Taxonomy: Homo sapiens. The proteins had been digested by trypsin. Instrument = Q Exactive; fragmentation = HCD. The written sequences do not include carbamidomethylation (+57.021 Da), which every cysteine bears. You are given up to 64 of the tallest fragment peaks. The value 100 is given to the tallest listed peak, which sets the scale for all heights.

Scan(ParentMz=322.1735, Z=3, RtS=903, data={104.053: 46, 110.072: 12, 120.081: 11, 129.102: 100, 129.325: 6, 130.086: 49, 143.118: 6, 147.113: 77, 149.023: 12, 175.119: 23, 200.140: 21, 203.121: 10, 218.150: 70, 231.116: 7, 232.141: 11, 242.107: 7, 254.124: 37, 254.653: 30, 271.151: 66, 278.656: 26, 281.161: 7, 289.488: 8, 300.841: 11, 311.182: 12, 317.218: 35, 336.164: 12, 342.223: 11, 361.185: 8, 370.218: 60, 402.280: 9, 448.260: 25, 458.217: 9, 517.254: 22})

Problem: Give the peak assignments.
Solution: 147.113: y1 +K | 218.150: y2 +A | 317.218: y3 +V | 448.260: y4 +M | 271.151: b2 +NR | 370.218: b3 +V | 517.254: b4 +M[Oxidation] | 129.102: y1-H2O | 130.086: y1-NH3 | 200.140: y2-H2O | 254.124: b2-NH3 | 342.223: a3 | 300.841: p-CH4SO+++ | 203.121: int. MV-CO | 231.116: int. MV | 104.053: Imm-M

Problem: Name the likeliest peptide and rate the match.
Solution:
1. NRVM[Oxidation]MVAK | almost certain